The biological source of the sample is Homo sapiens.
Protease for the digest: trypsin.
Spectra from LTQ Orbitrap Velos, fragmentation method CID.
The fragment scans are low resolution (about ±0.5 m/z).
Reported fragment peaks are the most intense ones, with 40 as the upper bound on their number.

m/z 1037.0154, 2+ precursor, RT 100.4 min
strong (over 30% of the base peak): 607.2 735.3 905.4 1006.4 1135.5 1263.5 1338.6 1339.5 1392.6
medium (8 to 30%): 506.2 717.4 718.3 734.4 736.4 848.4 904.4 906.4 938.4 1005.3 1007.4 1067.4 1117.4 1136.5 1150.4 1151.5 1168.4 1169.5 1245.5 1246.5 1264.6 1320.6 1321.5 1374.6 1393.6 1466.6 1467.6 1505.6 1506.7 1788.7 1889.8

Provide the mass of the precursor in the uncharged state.
Neutral mass: 2072.016 Da; formula: (m/z − 1.00728) × 2.

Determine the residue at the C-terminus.
That is arginine (R).

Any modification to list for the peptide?
Yes, the peptide bears a heavy SILAC label on R17.

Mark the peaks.
ion	m/z
y4	506.2
y5	607.2
y6-H2O	717.4
y6-H2O isotope	718.3
y6	735.3
y6 isotope	736.4
y7	848.4
y8	905.4
y8 isotope	906.4
b7	938.4
y9	1006.4
y9 isotope	1007.4
b8	1067.4
y10-H2O	1117.4
y10	1135.5
y10 isotope	1136.5
b9-H2O	1150.4
b9-H2O isotope	1151.5
b9	1168.4
b9 isotope	1169.5
y11-H2O	1245.5
y11-NH3	1246.5
y11	1263.5
y11 isotope	1264.6
b11-H2O	1320.6
b11-NH3	1321.5
b11	1338.6
y12-H2O	1374.6
y12	1392.6
y12 isotope	1393.6
b12	1466.6
b12 isotope	1467.6
y13	1505.6
y13 isotope	1506.7

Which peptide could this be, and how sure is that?
LYYQLEQETGIQTGYTR(+10.01)
Conf.: 99%